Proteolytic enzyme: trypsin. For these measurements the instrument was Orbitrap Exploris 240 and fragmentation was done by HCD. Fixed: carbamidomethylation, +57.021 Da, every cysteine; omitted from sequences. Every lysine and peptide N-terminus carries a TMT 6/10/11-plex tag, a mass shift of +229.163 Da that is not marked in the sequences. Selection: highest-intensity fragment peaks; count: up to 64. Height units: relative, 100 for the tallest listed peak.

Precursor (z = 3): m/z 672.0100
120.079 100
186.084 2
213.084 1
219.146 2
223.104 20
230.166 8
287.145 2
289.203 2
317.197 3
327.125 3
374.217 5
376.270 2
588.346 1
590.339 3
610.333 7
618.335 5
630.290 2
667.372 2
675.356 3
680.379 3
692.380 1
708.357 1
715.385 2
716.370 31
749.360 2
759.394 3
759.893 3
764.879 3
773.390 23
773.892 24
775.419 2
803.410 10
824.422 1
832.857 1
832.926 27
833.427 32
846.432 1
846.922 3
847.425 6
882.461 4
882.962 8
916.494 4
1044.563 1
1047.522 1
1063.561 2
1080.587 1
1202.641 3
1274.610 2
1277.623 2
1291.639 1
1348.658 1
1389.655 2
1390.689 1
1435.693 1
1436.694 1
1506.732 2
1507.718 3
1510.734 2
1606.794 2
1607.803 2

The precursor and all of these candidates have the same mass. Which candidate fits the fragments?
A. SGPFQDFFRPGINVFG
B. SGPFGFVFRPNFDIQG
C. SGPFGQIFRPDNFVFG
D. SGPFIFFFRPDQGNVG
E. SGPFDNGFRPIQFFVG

C fits best. The matched b and y ions number 5 for A, 4 for B, 12 for C, 3 for D and 6 for E.

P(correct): 0.99
Explained peaks: imm(F) (120.08), internal-GQ (186.08), internal-PD (213.08), y2+ (223.10), cleaved tag (230.17), a1+ (289.20), b1+ (317.20), internal-PDN (327.13), b2+ (374.22), a4+ (590.34), b9++ (610.33), b4+ (618.34), b5+ (675.36), b11++ (716.37), b12-NH3++ (764.88), b12++ (773.39), b12++ iso1 (773.89), a6+ (775.42), b6+ (803.41), b13++ (846.92), b13++ iso1 (847.43), b7+ (916.49), b8+ (1063.56), b9-NH3+ (1202.64)